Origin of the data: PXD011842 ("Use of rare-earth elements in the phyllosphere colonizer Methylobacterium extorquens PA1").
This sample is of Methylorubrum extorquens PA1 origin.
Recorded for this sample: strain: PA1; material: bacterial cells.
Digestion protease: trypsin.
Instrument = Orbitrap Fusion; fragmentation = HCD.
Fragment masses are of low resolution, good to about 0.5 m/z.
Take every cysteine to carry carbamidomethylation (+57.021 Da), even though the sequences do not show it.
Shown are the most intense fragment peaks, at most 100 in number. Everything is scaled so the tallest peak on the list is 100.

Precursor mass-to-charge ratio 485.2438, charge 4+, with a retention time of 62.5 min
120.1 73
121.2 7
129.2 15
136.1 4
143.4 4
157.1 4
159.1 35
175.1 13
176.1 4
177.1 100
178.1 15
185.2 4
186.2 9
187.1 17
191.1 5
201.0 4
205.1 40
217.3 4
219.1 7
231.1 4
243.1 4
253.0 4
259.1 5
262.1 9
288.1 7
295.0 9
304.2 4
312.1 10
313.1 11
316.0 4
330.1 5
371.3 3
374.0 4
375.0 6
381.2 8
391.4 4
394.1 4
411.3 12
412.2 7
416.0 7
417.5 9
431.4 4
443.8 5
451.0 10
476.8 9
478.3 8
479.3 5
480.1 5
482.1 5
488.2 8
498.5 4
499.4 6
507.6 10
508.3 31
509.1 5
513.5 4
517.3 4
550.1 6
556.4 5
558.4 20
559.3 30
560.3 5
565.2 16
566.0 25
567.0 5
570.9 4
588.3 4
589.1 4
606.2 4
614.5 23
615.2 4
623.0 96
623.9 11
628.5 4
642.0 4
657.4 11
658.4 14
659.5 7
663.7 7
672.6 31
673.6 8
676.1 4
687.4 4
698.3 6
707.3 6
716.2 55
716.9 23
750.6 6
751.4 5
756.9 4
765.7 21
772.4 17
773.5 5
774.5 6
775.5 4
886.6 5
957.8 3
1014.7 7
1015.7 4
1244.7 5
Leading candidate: GFGFVSVN(deam)DGGKDVFVHR (prob. 0.90)
Mods: deamidation on N8
Chemical formula: C88H128N24O26
Error: +1.5 ppm
Share of listed intensity explained: 52%
Neutral mass: 1936.946 Da
Interpreted peaks:
177.1,a2
623.0,y11++
120.1,imm(F)
716.2,y13++
205.1,b2
508.3,b5
672.6,y12++
765.7,y14++
558.4,y4
772.4,y6
187.1,b2-H2O
565.2,y10++
175.1,y1
411.3,y3
657.4,y5
451.0,y7++
312.1,y2
507.6,y9++
262.1,b3
773.5,y6 M+1
1244.7,y11